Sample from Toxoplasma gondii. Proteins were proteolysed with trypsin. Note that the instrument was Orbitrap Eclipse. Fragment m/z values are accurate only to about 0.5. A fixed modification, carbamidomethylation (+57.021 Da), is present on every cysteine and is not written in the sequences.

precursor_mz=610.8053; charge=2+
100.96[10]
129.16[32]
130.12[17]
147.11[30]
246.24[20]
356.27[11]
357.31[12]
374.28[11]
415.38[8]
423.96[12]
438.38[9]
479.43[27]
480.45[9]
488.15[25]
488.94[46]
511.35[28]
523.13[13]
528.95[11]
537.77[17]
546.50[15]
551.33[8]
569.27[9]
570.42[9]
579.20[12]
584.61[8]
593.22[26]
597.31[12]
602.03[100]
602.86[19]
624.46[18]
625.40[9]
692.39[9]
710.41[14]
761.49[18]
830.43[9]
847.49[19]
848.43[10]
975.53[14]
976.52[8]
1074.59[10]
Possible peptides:
1) EDTNHLHQVK - 99%
Modified residues: none
Mass error: +1.2 ppm
Protein match: Uncharacterized protein (TGME49_263200, S8GMF3)
Position in protein: 96-105
Precursor neutral mass: 1219.596 Da
Order taken from the database: none
Peak annotations:
m/z 147.11: y1
m/z 246.24: y2
m/z 374.28: y3
m/z 511.35: y4
m/z 624.46: y5
m/z 761.49: y6
m/z 438.38: y7(2+)
m/z 488.94: y8(2+)
m/z 546.50: y9(2+)
m/z 597.31: b5
m/z 710.41: b6
m/z 847.49: b7
m/z 975.53: b8
m/z 1074.59: b9
m/z 129.16: y1-H2O
m/z 356.27: y3-H2O
m/z 357.31: y3-NH3
m/z 579.20: b5-H2O
m/z 692.39: b6-H2O
m/z 830.43: b7-NH3
m/z 415.38: b7-H2O(2+)
m/z 569.27: a5
m/z 602.03: parent-H2O(2+)
m/z 625.40: y5 13C
m/z 848.43: b7 13C